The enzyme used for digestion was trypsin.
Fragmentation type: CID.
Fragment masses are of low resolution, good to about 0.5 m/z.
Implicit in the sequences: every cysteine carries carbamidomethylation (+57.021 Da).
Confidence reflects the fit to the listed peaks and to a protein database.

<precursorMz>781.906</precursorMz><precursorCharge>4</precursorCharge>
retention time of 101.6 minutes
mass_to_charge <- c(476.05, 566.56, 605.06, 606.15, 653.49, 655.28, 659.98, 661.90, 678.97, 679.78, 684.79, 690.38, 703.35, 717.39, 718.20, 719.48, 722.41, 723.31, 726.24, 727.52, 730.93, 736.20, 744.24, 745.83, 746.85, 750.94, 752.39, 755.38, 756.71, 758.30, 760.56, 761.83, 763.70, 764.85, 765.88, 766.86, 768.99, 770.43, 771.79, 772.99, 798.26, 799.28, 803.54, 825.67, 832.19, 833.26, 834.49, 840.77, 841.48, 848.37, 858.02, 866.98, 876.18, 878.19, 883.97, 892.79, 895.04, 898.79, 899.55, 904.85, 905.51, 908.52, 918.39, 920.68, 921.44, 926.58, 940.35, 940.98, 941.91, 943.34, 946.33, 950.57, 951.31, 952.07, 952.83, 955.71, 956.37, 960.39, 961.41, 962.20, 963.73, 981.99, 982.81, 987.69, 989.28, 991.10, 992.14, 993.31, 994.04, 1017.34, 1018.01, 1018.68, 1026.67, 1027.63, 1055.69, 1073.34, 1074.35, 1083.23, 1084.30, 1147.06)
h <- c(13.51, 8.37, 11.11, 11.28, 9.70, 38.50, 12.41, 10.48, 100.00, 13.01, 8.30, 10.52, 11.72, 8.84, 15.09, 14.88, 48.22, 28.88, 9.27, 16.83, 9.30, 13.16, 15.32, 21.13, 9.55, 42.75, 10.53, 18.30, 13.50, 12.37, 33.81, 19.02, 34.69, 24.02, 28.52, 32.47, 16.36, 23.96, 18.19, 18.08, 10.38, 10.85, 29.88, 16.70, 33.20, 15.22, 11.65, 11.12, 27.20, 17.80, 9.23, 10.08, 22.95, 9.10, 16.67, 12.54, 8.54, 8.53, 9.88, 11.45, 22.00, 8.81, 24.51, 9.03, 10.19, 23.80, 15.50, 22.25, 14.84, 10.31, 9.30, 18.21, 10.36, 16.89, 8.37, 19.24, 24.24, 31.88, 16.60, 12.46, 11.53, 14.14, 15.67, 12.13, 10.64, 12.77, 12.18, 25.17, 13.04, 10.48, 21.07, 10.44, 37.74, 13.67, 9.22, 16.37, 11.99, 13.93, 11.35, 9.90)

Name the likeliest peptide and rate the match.
IQLLEEELDRAQEQLATALQNLEEAEK (99%)

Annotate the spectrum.
1026.67 -> b18^2 | 832.19 -> y7 | 960.39 -> y8 | 961.41 -> y8 M+1 | 833.26 -> y7 M+1 | 1083.23 -> b19^2 | 991.10 -> b17^2 | 1147.06 -> b20^2

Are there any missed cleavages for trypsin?
The number of missed sites is 1: after R10.